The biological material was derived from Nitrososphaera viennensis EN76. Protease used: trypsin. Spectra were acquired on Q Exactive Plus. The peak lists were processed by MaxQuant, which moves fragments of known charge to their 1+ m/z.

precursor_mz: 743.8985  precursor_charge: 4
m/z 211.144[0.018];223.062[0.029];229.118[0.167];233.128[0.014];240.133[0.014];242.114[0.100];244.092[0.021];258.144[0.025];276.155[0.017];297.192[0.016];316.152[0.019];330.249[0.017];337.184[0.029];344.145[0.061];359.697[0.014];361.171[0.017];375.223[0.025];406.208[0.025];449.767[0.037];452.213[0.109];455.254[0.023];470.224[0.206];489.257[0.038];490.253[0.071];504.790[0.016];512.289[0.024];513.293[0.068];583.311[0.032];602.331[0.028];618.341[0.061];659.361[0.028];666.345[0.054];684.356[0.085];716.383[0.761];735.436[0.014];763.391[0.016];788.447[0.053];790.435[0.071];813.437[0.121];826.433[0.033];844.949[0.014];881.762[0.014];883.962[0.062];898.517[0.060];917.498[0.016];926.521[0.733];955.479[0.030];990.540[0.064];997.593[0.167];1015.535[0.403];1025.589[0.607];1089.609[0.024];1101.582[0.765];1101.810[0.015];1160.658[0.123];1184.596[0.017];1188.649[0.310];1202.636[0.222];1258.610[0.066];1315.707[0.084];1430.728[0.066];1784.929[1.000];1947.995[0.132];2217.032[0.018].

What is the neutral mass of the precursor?
M = (m/z − 1.00728) × 4 = 2971.565 Da.

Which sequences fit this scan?
RFANLGGPLVYPGSLDLTPSEGIKDVEK
Certainty: 99%
Other possibilities: none in contention

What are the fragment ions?
internal-PL = 211.144, internal-LD = 229.118, internal-PGS = 242.114, y2-H2O = 258.144, y2 = 276.155, internal-SLD = 316.152, internal-DVE = 344.145, y3 = 375.223, b9-NH3++ = 455.254, internal-PGSLD = 470.224, b4 = 489.257, y4 = 490.253, b10-NH3++ = 504.790, b10++ = 513.293, internal-PGSLDL = 583.311, b5 = 602.331, y5 = 618.341, b6 = 659.361, b7 = 716.383, y7 = 788.447, b8 = 813.437, y17-H2O++ = 883.962, y8 = 917.498, b9 = 926.521, a10 = 997.593, b10 = 1025.589, y10 = 1101.582, a11 = 1160.658, b11 = 1188.649, y11 = 1202.636, y12 = 1315.707, y13 = 1430.728, y17 = 1784.929, y18 = 1947.995

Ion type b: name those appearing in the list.
b4, b5, b6, b7, b8, b9, b10 and b11.